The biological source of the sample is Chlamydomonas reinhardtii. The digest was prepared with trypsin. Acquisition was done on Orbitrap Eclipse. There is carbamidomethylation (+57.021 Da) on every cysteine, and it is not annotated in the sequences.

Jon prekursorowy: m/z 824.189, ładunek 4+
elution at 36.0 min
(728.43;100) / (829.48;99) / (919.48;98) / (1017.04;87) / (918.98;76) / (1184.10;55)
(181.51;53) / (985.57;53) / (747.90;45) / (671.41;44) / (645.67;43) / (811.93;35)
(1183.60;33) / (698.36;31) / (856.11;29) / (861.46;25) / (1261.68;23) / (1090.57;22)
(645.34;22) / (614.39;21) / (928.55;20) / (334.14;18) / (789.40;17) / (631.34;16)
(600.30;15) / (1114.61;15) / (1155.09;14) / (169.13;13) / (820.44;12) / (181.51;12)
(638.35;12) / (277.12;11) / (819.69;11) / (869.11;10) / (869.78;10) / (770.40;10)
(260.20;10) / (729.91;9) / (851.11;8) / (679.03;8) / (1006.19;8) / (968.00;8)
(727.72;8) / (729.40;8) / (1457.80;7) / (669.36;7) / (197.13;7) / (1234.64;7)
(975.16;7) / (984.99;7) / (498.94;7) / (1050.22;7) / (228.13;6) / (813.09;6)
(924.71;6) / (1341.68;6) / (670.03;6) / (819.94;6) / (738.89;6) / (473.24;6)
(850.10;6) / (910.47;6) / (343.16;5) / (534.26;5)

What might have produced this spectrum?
{"KDQSPGTRTEVPVVQVDPVFEGVTGGPGSLIK": 0.99}

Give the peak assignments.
{"y2": 260.20, "y6": 614.39, "y7": 671.41, "y8": 728.43, "y9": 829.48, "y10": 928.55, "y11": 985.57, "y12": 1114.61, "y13": 1261.68, "y13(2+)": 631.34, "y15": 1457.80, "y15(2+)": 729.40, "b11(2+)": 600.30, "b13(2+)": 698.36, "b14(2+)": 747.90, "b14(3+)": 498.94, "b15(2+)": 811.93, "b16(2+)": 861.46, "b17(2+)": 918.98, "b18(3+)": 645.34, "b19(2+)": 1017.04, "b20(2+)": 1090.57, "b21(2+)": 1155.09, "b21(3+)": 770.40, "b22(2+)": 1183.60, "b22(3+)": 789.40, "b24(3+)": 856.11, "b14-H2O(2+)": 738.89, "precursor-H2O(4+)": 819.69, "precursor-NH3(4+)": 819.94, "VP-CO internal": 169.13, "VP internal": 197.13, "VQ internal": 228.13, "FE internal": 277.12, "FEG internal": 334.14, "QVD internal": 343.16, "PVFE internal": 473.24, "PVVQVD internal": 638.35, "b18(3+) M+1": 645.67, "y15(2+) M+1": 729.91, "b17(2+) M+1": 919.48, "b22(2+) M+1": 1184.10}

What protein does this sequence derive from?
Uncharacterized protein (CHLRE_12g517150v5, A8J6A7), residues 178 to 209 (shared; other genes: 1).

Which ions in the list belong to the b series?
b11, b13, b14, b15, b16, b17, b18, b19, b20, b21, b22 and b24.